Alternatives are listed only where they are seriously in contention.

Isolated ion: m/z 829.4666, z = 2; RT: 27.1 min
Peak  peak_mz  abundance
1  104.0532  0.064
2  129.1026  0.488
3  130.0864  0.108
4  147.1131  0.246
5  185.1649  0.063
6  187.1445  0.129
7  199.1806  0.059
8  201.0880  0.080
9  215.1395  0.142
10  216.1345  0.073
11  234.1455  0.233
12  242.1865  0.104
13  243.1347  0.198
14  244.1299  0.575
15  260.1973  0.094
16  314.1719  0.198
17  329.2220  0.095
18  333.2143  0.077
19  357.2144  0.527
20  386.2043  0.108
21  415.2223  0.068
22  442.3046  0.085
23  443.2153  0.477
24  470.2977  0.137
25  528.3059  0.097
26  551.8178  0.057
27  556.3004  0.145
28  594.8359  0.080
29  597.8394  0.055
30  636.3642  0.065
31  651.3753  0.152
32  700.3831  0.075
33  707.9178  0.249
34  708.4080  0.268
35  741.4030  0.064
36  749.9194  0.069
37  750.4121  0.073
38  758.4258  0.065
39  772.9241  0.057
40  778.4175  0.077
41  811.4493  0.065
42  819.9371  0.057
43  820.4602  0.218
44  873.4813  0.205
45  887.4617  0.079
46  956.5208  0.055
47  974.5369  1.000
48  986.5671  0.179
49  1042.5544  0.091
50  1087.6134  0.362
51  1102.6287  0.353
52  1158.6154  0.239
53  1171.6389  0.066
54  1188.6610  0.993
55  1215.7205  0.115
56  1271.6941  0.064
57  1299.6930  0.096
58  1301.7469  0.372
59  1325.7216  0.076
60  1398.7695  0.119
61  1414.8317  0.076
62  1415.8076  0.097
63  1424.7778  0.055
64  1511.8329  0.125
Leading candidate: LEAEIKPVLNSMVSK
Certainty: 0.99
Other candidates: none found
Elemental formula: C73H128N18O23S; Mass error: +4.0 ppm; Share of listed intensity explained: 49%; Source protein: NAD(P)H: rubredoxin oxidoreductase (NPOR) (MMP1259, Q6LXT8); Protein positions: 312-326; Taxon: Methanococcus maripaludis; Neutral mass: 1656.919 Da
Ion assignments: 974.5369 = y9, 129.1026 = y1-H2O, 443.2153 = b4, 1102.6287 = y10, 708.4080 = y13++, 147.1131 = y1, 234.1455 = y2, 820.4602 = parent-H2O++, 314.1719 = b3, 243.1347 = b2, 556.3004 = b5, 215.1395 = a2, 1511.8329 = b14, 1398.7695 = y13-NH3, 1215.7205 = y11, 130.0864 = y1-NH3, 242.1865 = internal IK, 528.3059 = a5, 1415.8076 = y13, 201.0880 = internal EA, 778.4175 = y7, 333.2143 = y3, 1325.7216 = b12, 216.1345 = y2-H2O, 415.2223 = a4, 104.0532 = immonium M, 551.8178 = y10++, 772.9241 = y14++, 597.8394 = b11++, 956.5208 = y9-H2O, 1424.7778 = b13

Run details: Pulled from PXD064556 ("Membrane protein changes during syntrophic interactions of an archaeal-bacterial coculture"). The study's record names Nitratidesulfovibrio vulgaris str. Hildenborough and Methanococcus maripaludis S2. Sample details: treatment: monoculture; material: whole cells; medium: CCMA medium, anaerobic, 37 °C; time: stationary phase. Peptides were generated by digestion with trypsin. How were the spectra acquired? On Orbitrap Exploris 480, using HCD.